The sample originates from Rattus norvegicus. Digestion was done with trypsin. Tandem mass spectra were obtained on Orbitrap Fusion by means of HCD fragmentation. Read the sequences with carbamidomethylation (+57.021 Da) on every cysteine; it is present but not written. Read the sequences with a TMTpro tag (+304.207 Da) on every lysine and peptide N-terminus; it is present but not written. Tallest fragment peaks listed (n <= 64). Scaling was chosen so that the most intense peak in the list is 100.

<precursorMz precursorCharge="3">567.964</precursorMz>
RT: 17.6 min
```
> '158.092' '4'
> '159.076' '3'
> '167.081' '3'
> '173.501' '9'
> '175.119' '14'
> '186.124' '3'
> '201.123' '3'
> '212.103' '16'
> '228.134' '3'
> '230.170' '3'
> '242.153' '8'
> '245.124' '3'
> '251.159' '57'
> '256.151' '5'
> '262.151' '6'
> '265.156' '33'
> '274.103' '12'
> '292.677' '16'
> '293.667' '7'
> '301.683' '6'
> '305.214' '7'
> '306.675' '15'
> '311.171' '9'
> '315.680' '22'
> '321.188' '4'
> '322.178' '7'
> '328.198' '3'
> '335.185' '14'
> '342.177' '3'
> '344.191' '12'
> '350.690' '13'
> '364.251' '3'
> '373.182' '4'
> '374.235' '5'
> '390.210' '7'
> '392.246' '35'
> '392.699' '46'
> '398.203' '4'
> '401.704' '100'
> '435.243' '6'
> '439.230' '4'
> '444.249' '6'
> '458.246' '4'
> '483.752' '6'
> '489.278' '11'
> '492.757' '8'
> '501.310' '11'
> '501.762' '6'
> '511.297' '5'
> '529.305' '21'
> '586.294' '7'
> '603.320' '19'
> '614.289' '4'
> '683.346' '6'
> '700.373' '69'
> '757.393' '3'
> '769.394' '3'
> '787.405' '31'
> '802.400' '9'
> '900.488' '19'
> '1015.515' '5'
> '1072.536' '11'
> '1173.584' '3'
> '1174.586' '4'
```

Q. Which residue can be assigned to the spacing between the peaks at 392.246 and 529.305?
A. Taking the difference yields 137.059, in agreement with histidine (H), residue mass 137.059.

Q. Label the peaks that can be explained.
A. 175.12 y1 +R; 262.15 y2 +S; 390.21 y3 +Q; 489.28 y4 +V; 603.32 y5 +N; 700.37 y6 +P; 350.69 y6 2+; 787.41 y7 +S; 900.49 y8 +L; 1015.52 y9 +D; 1072.54 y10 +G; 1173.58 y11 +T; 392.25 b1 +S; 529.31 b2 +H; 265.16 b2 2+; 315.68 b3 2+ +T; 344.19 b4 2+ +G; 802.40 b5 +D; 401.70 b5 2+; 458.25 b6 2+ +L; 501.76 b7 2+ +S; 158.09 y1-NH3; 245.12 y2-NH3; 373.18 y3-NH3; 586.29 y5-NH3; 683.35 y6-NH3; 342.18 y6-NH3 2+; 769.39 y7-H2O; 511.30 b2-H2O; 256.15 b2-H2O 2+; 306.68 b3-H2O 2+; 335.19 b4-H2O 2+; 392.70 b5-H2O 2+; 492.76 b7-H2O 2+; 364.25 a1; 501.31 a2; 159.08 internal TG; 201.12 internal LS; 212.10 internal PN; 228.13 internal VQ; 274.10 internal TGD; 311.17 internal PNV; 398.20 internal SPNV; 439.23 internal PNVQ; 305.21 tag ion; 1174.59 y11 13C

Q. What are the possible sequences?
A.
1) SHTGDLSPNVQSR	99%